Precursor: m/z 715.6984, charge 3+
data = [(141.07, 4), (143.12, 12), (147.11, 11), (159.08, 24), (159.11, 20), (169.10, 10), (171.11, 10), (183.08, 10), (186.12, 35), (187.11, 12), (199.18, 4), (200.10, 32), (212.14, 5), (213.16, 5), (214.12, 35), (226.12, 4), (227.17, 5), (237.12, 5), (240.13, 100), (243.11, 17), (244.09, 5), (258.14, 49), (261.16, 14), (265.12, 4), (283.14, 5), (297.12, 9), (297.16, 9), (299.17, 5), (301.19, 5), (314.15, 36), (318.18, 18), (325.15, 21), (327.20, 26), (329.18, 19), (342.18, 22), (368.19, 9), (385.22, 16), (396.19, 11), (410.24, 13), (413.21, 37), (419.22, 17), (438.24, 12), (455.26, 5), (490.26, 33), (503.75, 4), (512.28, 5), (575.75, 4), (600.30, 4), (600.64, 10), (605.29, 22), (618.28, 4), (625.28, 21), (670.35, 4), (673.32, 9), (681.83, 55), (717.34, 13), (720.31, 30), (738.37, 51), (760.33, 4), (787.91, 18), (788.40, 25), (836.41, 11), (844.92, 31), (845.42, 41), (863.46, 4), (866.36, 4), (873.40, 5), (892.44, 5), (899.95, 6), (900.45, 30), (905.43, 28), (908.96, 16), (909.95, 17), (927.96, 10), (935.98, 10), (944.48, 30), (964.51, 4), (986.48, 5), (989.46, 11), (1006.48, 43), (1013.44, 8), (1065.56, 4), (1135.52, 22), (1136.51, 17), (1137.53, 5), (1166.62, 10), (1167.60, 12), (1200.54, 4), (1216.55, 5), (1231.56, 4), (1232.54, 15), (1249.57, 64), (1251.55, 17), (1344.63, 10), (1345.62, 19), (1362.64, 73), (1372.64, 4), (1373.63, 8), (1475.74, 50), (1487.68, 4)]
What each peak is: y1 at 147.11; y2 at 261.16; y3 at 318.18; y4 at 419.22; y5 at 490.26; y6 at 605.29; y7 at 720.31; y8 at 905.43; y9 at 1006.48; y9 2+ at 503.75; y10 at 1135.52; y11 at 1249.57; y11 2+ at 625.28; y12 at 1362.64; y12 2+ at 681.83; y13 at 1475.74; y13 2+ at 738.37; y14 2+ at 787.91; y15 2+ at 844.92; y16 2+ at 908.96; y17 2+ at 944.48; b2 at 159.08; b3 at 258.14; b4 at 329.18; b7 at 670.35; y5-NH3 2+ at 237.12; y9-NH3 at 989.46; y11-H2O at 1231.56; y11-NH3 at 1232.54; y12-H2O at 1344.63; y12-NH3 at 1345.62; y12-NH3 2+ at 673.32; y15-NH3 2+ at 836.41; y16-H2O 2+ at 899.95; y16-NH3 2+ at 900.45; y17-NH3 2+ at 935.98; b2-H2O at 141.07; b3-H2O at 240.13; a4 at 301.19; VA-CO internal at 143.12; SV-CO internal at 159.11; SV-H2O internal at 169.10; VA internal at 171.11; NV-CO internal at 186.12; SV internal at 187.11; IL-CO internal at 199.18; AQ internal at 200.10; VI internal at 213.16; NV internal at 214.12; IL internal at 227.17; QN internal at 243.11; NE internal at 244.09; VAQ internal at 299.17; AQN internal at 314.15; NVI internal at 327.20; QNV internal at 342.18; VAQN internal at 413.21; QNVI internal at 455.26; y14 2+ isotope at 788.40; y15 2+ isotope at 845.42
Best match: ASVAQNVILNETK[Carbamidomethyl]DDATGNK
P(correct): 90%
PTMs: carbamidomethylation on K13 | Matched intensity: 81% | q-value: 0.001

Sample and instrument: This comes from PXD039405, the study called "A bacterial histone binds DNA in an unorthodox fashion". Sample conditions: organism: Bdellovibrio bacteriovorus; material: cells; extract: whole cell extract; method: Q Exactive, HCD, 120 min gradient. Digest: trypsin. How were the ions fragmented? By HCD.